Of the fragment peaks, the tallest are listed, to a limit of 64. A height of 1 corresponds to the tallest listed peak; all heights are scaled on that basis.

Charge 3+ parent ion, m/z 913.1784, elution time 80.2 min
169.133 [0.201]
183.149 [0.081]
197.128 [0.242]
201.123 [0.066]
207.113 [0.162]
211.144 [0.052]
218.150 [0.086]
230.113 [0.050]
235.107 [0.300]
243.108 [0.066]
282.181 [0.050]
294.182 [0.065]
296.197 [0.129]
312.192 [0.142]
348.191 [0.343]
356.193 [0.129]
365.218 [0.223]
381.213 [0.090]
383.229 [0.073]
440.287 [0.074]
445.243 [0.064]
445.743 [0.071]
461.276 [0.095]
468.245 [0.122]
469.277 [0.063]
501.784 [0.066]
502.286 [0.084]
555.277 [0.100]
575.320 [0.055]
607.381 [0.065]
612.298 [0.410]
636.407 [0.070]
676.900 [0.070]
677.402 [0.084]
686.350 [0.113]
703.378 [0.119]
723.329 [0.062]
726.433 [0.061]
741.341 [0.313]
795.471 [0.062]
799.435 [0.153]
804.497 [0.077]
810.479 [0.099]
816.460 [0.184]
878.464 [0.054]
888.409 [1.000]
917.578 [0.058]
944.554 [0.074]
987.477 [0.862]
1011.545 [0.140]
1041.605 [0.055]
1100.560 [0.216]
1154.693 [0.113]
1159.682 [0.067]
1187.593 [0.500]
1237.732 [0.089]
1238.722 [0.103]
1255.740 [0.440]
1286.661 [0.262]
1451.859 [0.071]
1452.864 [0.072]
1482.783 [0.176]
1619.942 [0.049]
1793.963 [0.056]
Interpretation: SFLLNQLKPITPVVSLVFEGSSYAK (confident, 99%)
Chemical formula: C129H205N29O36 | Monoisotopic mass: 2736.5102 Da | Matched intensity: 88% | Bonds covered: 22 of 24 | Taxon: Drosophila melanogaster | Observed mass: 2736.513 Da
Fragment assignments: 169.133: internal PV-CO | 183.149: internal PI-CO | 197.128: internal PV | 201.123: y2-NH3 | 207.113: a2 | 211.144: internal PI | 218.150: y2 | 235.107: b2 | 243.108: internal NQ | 294.182: internal PIT-H2O | 296.197: internal PVV | 312.192: internal PIT | 348.191: b3 | 356.193: internal LNQ | 381.213: y3 | 383.229: internal PVVS | 440.287: internal KPIT | 461.276: b4 | 468.245: y4 | 469.277: internal LLNQ | 555.277: y5 | 575.320: b5 | 607.381: internal PITPVV | 612.298: y6 | 676.900: b12^2 | 677.402: b12^2 iso1 | 686.350: b6-NH3 | 703.378: b6 | 723.329: y7-H2O | 726.433: b13^2 | 741.341: y7 | 799.435: b7-NH3 | 810.479: b15-H2O^2 | 816.460: b7 | 888.409: y8 | 944.554: b8 | 987.477: y9 | 1041.605: b9 | 1100.560: y10 | 1154.693: b10 | 1187.593: y11 | 1237.732: b11-H2O | 1238.722: b11-NH3 | 1255.740: b11 | 1286.661: y12 | 1451.859: b13 | 1452.864: b13 iso1 | 1482.783: y14 | 1619.942: b15-H2O | 1793.963: y17

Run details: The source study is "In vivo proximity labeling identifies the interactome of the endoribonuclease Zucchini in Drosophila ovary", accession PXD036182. The origin of the sample is Drosophila melanogaster. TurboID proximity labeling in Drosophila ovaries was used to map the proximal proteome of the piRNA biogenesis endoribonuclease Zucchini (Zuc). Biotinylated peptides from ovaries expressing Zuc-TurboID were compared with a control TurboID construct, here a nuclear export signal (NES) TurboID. Sample details: material: ovary; genotype: transgenic Zucchini-TurboID; treatment: bait: Zucchini-TurboID; extract: streptavidin-enriched biotinylated peptides. Protease for the digest: trypsin. Acquisition: HCD on Orbitrap Eclipse.